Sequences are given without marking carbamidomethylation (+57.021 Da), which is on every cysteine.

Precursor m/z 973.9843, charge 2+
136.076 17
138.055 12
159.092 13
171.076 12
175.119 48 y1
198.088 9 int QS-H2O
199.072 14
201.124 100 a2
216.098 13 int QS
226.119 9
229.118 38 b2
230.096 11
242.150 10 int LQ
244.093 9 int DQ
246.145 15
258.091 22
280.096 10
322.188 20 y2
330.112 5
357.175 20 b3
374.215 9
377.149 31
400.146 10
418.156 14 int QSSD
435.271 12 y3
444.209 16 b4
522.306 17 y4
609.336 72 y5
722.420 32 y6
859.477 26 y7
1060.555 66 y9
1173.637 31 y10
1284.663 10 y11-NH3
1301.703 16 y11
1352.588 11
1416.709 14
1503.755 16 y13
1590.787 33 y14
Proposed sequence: DLQSSDQLSNHISSLFR
Reliability: 0.99
Calculated monoisotopic mass: 1945.9494 Da
Error: +2.4 ppm
Intensity explained: 75%
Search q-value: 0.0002
Protein: Glucose-6-phosphate 1-dehydrogenase (G6PD, F7DMG5)
Observed mass: 1945.954 Da
Stretches of unproven order: D1-L2, S5-D6, S9-N10

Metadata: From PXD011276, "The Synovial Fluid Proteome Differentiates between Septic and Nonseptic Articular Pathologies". The sample was obtained from Equus caballus. The sample: material: synovial fluid; health: healthy; collection: post mortem, abattoir; extract: ProteoMiner low-abundance protein enrichment, on-bead tryptic digest. Protease for the digest: trypsin. Instrument of acquisition: Q Exactive.